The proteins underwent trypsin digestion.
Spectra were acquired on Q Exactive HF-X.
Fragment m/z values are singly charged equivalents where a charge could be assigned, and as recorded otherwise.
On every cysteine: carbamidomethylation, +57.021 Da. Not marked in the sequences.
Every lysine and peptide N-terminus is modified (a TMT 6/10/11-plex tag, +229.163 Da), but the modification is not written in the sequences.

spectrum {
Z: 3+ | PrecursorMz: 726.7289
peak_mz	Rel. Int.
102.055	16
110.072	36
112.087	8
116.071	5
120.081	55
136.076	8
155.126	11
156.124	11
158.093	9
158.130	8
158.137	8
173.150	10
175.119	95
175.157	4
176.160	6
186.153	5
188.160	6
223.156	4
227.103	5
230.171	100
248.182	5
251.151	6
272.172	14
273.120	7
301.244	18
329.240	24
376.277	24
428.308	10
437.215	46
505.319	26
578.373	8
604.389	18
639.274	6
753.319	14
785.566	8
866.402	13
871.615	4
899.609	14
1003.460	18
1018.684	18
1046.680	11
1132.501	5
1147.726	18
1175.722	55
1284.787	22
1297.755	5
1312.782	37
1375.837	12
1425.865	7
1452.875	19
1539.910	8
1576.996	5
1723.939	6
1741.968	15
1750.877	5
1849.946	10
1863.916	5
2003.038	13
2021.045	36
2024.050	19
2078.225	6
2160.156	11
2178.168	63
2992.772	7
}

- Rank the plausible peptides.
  {"VVKNFEHLNSDFDR": 0.99}

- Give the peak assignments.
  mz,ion
175.119,y1
437.215,y3
639.274,y5
753.319,y6
866.402,y7
1003.460,y8
1132.501,y9
1750.877,y12
1849.946,y13
329.240,b1
428.308,b2
785.566,b3
899.609,b4
1046.680,b5
1175.722,b6
1312.782,b7
1425.865,b8
1539.910,b9
1741.968,b11
158.093,y1-NH3
273.120,y2-NH3
301.244,a1
871.615,a4
1018.684,a5
1147.726,a6
1284.787,a7
2178.168,precursor
223.156,int(HL-CO)
251.151,int(HL)
102.055,immonium E
110.072,immonium H
112.087,immonium R-NH3
120.081,immonium F
230.171,whole tag

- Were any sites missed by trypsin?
  1, on the C-terminal side of K3.

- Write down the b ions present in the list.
  b1, b2, b3, b4, b5, b6, b7, b8, b9 and b11.

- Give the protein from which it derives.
  NADP-dependent malic enzyme (ME1, P48163), residues 58 to 71.

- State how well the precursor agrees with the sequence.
  Using the theoretical m/z of 726.7284, one obtains an error of +0.6 ppm.